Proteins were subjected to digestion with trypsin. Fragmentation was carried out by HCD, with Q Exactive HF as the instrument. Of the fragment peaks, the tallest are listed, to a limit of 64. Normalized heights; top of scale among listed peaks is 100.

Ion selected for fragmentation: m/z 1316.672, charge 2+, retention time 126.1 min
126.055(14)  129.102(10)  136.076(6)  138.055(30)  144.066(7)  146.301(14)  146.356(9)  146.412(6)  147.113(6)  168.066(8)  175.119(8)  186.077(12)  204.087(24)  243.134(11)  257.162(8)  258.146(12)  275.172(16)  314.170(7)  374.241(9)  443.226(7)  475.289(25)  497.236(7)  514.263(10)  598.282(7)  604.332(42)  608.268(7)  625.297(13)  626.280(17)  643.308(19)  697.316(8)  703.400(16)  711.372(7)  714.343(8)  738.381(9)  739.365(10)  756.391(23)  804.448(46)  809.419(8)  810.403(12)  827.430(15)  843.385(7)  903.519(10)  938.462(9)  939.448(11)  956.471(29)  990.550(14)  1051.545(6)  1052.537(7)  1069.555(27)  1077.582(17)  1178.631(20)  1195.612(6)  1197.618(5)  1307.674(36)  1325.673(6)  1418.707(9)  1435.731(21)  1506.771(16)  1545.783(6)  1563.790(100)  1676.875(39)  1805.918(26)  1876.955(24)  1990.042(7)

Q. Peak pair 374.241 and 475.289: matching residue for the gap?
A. The separation is 101.048, consistent with threonine (T) at residue mass 101.048.

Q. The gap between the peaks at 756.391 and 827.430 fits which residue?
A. The peaks are 71.039 apart, matching alanine (A) with residue mass 71.037.

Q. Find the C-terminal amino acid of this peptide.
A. K = lysine.

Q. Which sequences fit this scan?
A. IEATGGNLAEIGAQETSSVTVETVQK
ID confidence: near certain

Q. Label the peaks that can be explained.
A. y1-H2O (129.102), y1 (147.113), b2 (243.134), y2-H2O (257.162), y2-NH3 (258.146), y2 (275.172), b3 (314.170), y3 (374.241), y4 (475.289), y5 (604.332), b7-H2O (625.297), b7-NH3 (626.280), b7 (643.308), y6 (703.400), b8-H2O (738.381), b8-NH3 (739.365), b8 (756.391), y7 (804.448), b9-H2O (809.419), b9-NH3 (810.403), b9 (827.430), y8 (903.519), b10-H2O (938.462), b10-NH3 (939.448), b10 (956.471), y9 (990.550), b11-H2O (1051.545), y20++ (1052.537), b11 (1069.555), y10 (1077.582), y11 (1178.631), y24++ (1195.612), b13 (1197.618), y12 (1307.674), b14 (1325.673), y13-NH3 (1418.707), y13 (1435.731), y14 (1506.771), y15-H2O (1545.783), y15 (1563.790), y16 (1676.875), y17 (1805.918), y18 (1876.955), y19 (1990.042)

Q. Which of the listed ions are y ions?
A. y1, y2, y3, y4, y5, y6, y7, y8, y9, y10, y11, y12, y13, y14, y15, y16, y17, y18, y19, y20 and y24.